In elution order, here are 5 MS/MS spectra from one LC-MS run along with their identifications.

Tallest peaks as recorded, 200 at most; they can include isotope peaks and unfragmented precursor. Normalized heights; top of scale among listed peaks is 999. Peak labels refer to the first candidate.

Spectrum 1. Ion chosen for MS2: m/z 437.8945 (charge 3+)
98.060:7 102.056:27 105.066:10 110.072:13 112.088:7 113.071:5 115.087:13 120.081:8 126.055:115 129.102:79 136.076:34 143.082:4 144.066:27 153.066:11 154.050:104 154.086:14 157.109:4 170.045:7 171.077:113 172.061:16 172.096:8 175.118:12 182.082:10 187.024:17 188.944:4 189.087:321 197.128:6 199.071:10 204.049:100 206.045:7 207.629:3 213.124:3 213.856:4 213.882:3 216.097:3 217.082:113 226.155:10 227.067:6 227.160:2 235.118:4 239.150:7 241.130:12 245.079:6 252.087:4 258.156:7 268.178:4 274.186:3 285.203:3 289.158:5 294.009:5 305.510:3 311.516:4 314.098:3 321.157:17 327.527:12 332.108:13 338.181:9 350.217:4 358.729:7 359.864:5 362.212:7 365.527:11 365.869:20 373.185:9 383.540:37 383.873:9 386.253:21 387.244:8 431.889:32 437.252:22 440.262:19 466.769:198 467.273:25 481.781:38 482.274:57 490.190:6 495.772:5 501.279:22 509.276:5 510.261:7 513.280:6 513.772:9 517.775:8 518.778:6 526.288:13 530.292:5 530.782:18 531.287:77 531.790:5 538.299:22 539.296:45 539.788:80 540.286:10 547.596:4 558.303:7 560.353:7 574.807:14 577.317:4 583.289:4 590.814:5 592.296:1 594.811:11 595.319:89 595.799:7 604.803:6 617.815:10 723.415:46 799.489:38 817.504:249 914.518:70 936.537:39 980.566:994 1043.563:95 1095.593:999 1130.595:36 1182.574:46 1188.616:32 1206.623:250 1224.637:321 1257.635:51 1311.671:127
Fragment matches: [(102.056, "immonium E"), (112.088, "immonium R-NH3"), (136.076, "immonium Y"), (182.082, "y(1)"), (189.087, "a(2)"), (199.071, "b(2)-H2O"), (217.082, "b(2)"), (227.067, "ED-H2O internal"), (245.079, "ED internal"), (258.156, "TR internal"), (285.203, "RK internal"), (289.158, "y(5)-H2O 2+"), (314.098, "b(3)-H2O"), (321.157, "y(2)-NH3"), (327.527, "y(8) 3+"), (332.108, "b(3)"), (338.181, "y(2)"), (362.212, "y(6) 2+"), (365.869, "y(9) 3+"), (373.185, "DTR internal"), (386.253, "TRK internal"), (431.889, "precursor-H2O 3+"), (440.262, "y(7) 2+"), (481.781, "y(8)-H2O 2+"), (482.274, "y(8)-NH3 2+"), (501.279, "DTRK internal"), (538.299, "y(4)"), (539.296, "y(9)-H2O 2+"), (539.788, "y(9)-NH3 2+"), (540.286, "y(9)-NH3 2+ isotope"), (595.319, "y(5)"), (723.415, "y(6)"), (980.566, "y(8)"), (1095.593, "y(9)"), (1130.595, "b(10)"), (1206.623, "y(10)-H2O"), (1224.637, "y(10)"), (1311.671, "precursor")]
Candidate peptides:
  SEDTRKGTVRY: 99%
Mods: none
From protein: Nuclear protein localization protein 4 homolog (NPLOC4, Q8TAT6)

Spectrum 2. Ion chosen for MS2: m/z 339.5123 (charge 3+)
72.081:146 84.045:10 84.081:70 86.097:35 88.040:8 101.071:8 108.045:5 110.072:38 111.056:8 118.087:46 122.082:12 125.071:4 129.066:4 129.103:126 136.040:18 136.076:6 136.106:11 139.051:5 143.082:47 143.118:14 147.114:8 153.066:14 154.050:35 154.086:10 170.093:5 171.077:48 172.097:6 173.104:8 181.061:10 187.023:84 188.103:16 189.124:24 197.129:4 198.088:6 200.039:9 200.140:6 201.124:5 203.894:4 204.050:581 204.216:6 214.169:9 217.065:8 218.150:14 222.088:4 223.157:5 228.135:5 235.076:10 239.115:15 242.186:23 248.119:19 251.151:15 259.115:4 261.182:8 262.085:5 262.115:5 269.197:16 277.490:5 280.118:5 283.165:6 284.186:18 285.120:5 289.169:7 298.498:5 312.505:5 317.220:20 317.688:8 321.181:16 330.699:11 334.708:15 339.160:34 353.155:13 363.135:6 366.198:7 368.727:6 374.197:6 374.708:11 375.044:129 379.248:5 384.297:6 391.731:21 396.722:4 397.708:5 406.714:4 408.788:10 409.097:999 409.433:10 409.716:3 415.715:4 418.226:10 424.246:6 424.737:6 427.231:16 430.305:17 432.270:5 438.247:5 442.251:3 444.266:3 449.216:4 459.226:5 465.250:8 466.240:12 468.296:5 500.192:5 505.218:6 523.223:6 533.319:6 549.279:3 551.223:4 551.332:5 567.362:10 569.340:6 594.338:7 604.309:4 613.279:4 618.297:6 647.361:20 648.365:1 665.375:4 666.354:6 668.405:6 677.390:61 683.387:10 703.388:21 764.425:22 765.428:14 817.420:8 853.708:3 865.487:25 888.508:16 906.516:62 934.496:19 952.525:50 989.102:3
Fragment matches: [(72.081, "immonium V"), (84.081, "immonium K-NH3"), (86.097, "immonium L/I"), (110.072, "immonium H"), (118.087, "y(1)"), (171.077, "b(2)-CH4SO"), (189.124, "y(2)"), (217.065, "b(2)-H2O"), (235.076, "b(2)"), (284.186, "y(5) 2+"), (285.120, "b(3)-CH4SO"), (317.220, "y(3)"), (334.708, "y(6) 2+"), (391.731, "y(7) 2+"), (430.305, "y(4)"), (465.250, "y(8) 2+"), (567.362, "y(5)"), (668.405, "y(6)"), (865.487, "y(8)-CH4SO")]
Candidate peptides:
  SM(+15.99)NTHLKAV: 90%
Mods: oxidation on M2
From protein: Small nuclear ribonucleoprotein Sm D1 (SNRPD1, P62314)

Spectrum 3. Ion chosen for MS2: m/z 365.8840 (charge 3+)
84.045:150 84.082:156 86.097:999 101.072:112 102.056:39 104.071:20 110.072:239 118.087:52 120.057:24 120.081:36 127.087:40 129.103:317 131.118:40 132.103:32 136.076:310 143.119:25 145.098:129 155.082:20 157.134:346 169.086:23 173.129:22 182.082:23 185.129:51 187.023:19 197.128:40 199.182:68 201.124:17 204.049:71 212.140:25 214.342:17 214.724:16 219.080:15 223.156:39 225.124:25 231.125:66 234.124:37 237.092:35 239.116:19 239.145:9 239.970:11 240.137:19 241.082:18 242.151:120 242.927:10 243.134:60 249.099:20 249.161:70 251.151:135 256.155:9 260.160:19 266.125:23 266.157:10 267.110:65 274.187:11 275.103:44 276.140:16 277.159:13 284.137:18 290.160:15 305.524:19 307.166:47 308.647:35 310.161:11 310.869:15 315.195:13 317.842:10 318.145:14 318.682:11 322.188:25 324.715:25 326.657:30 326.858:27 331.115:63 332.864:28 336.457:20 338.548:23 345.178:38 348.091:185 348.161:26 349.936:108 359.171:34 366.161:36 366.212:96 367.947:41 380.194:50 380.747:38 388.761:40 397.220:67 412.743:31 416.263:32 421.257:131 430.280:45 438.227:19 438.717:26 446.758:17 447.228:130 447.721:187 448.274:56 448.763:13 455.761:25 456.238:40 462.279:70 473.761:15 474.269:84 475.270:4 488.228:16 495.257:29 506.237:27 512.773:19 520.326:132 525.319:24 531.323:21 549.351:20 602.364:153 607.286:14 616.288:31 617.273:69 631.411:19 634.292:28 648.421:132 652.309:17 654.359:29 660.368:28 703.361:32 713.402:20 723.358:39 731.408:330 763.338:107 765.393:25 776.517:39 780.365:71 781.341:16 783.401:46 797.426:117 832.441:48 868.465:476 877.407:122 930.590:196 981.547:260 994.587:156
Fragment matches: [(84.082, "immonium K-NH3"), (118.087, "y(1)"), (120.081, "immonium F"), (145.098, "a(2)"), (155.082, "b(2)-H2O"), (274.187, "y(2)"), (324.715, "y(5) 2+"), (388.761, "y(6) 2+"), (421.257, "y(3)"), (430.280, "y(7)-CH4SO 2+"), (462.279, "y(7) 2+"), (520.326, "y(4)"), (648.421, "y(5)"), (776.517, "y(6)"), (930.590, "y(8)-CH4SO"), (994.587, "y(8)")]
Candidate peptides:
  TAM(+15.99)KKVFRV: 90%
Mods: oxidation on M3
From protein: Adenine DNA glycosylase (MUTYH, Q9UIF7)

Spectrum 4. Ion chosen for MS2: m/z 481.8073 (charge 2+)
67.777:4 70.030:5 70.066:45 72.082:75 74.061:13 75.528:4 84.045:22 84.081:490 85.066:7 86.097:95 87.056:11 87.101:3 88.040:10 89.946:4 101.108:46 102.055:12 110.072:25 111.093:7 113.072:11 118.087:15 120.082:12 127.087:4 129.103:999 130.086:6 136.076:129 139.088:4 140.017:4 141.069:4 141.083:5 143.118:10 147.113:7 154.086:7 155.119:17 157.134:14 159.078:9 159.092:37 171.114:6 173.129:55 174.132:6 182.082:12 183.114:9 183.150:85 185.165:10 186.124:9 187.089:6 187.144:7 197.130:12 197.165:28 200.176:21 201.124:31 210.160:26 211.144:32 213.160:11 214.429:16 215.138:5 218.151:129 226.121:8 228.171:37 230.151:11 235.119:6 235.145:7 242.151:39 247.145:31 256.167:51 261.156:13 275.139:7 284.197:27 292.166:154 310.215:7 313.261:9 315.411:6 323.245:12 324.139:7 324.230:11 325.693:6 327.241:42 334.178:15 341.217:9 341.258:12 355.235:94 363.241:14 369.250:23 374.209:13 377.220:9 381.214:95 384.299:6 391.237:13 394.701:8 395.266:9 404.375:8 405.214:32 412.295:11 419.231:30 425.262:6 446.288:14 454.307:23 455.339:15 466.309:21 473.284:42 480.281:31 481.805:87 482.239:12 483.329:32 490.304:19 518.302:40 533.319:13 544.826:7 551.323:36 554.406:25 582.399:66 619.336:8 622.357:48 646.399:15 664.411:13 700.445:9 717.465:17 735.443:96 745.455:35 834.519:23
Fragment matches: [(72.082, "immonium V"), (84.081, "immonium K-NH3"), (86.097, "immonium L/I"), (87.101, "immonium L/I isotope"), (101.108, "a(1)"), (136.076, "immonium Y"), (200.176, "a(2)"), (201.124, "y(2)-NH3"), (210.160, "b(2)-H2O"), (211.144, "b(2)-NH3"), (218.151, "y(2)"), (228.171, "b(2)"), (242.151, "AAV internal"), (256.167, "LAA internal"), (284.197, "VLA internal"), (313.261, "a(3)"), (323.245, "b(3)-H2O"), (324.230, "b(3)-NH3"), (334.178, "AVY internal"), (341.258, "b(3)"), (355.235, "VLAA internal"), (381.214, "y(3)"), (384.299, "a(4)"), (391.237, "VYK internal"), (395.266, "b(4)-NH3"), (405.214, "AAVY internal"), (412.295, "b(4)"), (466.309, "b(5)-NH3"), (481.805, "precursor 2+"), (551.323, "y(5)"), (554.406, "a(6)"), (582.399, "b(6)"), (622.357, "y(6)"), (717.465, "a(7)"), (735.443, "y(7)"), (745.455, "b(7)"), (834.519, "y(8)")]
Candidate peptides:
  KVLAAVYKA: 99%
Mods: none

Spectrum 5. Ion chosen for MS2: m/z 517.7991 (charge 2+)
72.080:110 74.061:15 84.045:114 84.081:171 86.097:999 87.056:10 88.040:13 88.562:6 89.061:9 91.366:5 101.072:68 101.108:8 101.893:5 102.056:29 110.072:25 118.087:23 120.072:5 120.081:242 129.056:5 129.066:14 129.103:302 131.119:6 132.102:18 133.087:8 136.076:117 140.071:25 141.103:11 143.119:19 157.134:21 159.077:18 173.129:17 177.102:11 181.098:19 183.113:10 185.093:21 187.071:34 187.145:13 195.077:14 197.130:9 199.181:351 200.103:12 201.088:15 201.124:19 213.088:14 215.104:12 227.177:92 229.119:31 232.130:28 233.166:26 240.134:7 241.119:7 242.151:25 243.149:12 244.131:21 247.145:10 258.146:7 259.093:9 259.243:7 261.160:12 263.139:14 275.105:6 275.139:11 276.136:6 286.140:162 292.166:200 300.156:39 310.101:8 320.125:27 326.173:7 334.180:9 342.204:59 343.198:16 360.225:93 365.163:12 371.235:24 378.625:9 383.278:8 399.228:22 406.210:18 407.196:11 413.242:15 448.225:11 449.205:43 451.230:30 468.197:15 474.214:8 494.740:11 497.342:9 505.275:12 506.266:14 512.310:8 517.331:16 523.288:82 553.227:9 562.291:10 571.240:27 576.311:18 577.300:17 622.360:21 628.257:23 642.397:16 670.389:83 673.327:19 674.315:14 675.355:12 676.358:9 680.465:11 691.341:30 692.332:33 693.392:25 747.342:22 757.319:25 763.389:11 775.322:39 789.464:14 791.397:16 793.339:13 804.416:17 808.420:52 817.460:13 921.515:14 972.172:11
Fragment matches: [(72.080, "immonium V"), (84.081, "immonium K-NH3"), (86.097, "immonium L/I"), (87.056, "immonium N"), (88.040, "immonium D"), (101.108, "immonium K"), (118.087, "y(1)"), (136.076, "immonium Y"), (159.077, "DA-CO internal"), (187.071, "DA internal"), (199.181, "a(2)"), (201.124, "LD-CO internal"), (215.104, "y(2)-NH3"), (227.177, "b(2)"), (229.119, "LD internal"), (232.130, "y(2)"), (243.149, "KN internal"), (263.139, "VY internal"), (286.140, "DAV internal"), (292.166, "YK internal"), (300.156, "LDA internal"), (334.180, "AVY internal"), (342.204, "b(3)"), (343.198, "y(3)-NH3"), (360.225, "y(3)"), (399.228, "LDAV internal"), (406.210, "YKN internal"), (413.242, "b(4)"), (449.205, "DAVY internal"), (506.266, "y(4)-NH3"), (512.310, "b(5)"), (523.288, "y(4)"), (622.360, "y(5)"), (693.392, "y(6)"), (791.397, "y(7)-NH3"), (808.420, "y(7)"), (921.515, "y(8)")]
Candidate peptides:
  ILDAVYKNV: 99%
Mods: none
From protein: Plexin-A2 (PLXNA2, O75051)

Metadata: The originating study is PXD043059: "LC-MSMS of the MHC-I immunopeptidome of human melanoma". Derived from Homo sapiens. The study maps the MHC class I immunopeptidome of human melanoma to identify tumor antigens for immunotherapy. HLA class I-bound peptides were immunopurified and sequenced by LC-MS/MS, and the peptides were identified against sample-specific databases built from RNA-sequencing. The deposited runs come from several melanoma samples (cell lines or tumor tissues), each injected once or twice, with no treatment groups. Conditions of this sample: extract: MHC class I immunoprecipitated peptides. Digestion protocol: none (no protease). The instrument used was orbitrap.